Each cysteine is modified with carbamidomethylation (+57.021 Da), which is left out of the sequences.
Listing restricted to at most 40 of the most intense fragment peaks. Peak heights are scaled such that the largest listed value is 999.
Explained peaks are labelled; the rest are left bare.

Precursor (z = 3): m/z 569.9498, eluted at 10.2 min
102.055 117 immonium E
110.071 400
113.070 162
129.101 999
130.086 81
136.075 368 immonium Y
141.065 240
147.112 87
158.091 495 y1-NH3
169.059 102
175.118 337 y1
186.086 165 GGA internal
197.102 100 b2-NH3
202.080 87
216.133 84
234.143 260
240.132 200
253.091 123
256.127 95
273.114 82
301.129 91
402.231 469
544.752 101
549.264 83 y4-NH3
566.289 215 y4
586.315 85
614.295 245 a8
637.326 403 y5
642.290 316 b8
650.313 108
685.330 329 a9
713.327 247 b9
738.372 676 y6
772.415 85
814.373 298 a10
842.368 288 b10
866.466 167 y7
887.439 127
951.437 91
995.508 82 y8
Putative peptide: GRDGGAGAAEKTAYVER (confidence 90%)
Elemental formula: C70H114N24O26
Mass error: -3.5 ppm
Share of listed intensity explained: 54%
Protein: Small ribosomal subunit protein uS5 (rpsE, P46790)
Precursor neutral mass: 1706.828 Da
Stretches of unproven order: G1-A8, Y14-E16

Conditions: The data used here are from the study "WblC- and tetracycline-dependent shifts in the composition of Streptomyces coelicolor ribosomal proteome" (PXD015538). The sample is from Streptomyces coelicolor A3(2). The study tests whether the antibiotic-responsive transcription factor WblC (WhiB7) changes the protein composition of ribosomes during tetracycline stress in Streptomyces coelicolor. 70S ribosome fractions from untreated wild type, tetracycline-treated wild type and tetracycline-treated ΔwblC cells were compared by label-free quantitative proteomics. Experimental condition: strain: A3(2); material: 70S ribosome fraction; genotype: wblC deletion mutant; treatment: tetracycline; dose: 0.25 µg/ml; time: 2 h. Protein cleavage by trypsin. The instrument was Q Exactive, and the fragmentation method was HCD.